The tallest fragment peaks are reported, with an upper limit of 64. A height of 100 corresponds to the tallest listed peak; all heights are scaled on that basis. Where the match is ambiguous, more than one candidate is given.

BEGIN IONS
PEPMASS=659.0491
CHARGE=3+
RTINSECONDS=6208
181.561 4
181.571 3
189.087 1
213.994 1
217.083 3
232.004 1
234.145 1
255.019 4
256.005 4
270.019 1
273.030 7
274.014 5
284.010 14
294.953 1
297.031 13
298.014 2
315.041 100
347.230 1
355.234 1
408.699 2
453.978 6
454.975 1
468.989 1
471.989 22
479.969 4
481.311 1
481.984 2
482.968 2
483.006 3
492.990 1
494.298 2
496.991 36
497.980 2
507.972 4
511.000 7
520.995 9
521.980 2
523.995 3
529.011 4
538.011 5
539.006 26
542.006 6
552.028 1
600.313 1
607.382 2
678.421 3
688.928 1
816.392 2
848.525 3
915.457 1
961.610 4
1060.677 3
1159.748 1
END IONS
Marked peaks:
mz,ion
234.145,y2+
347.230,y3+
494.298,y4+
607.382,y5+
678.421,y6+
848.525,y7+
961.610,y8+
481.311,y8++
1060.677,y9+
1159.748,y10+
217.083,b2+
816.392,b7+
408.699,b7++
915.457,b8+
189.087,a2+
Sequences that fit: {"TDAPFNK[Acetyl]VVLK[Acetyl]ALFLSK": "possible"}

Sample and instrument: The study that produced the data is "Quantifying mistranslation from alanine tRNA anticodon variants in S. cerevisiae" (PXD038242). Source organism: Saccharomyces cerevisiae. Conditions of this sample: material: cells; medium: medium lacking leucine and uracil. Peptides were generated by digestion with trypsin. Setup: Orbitrap Eclipse, HCD.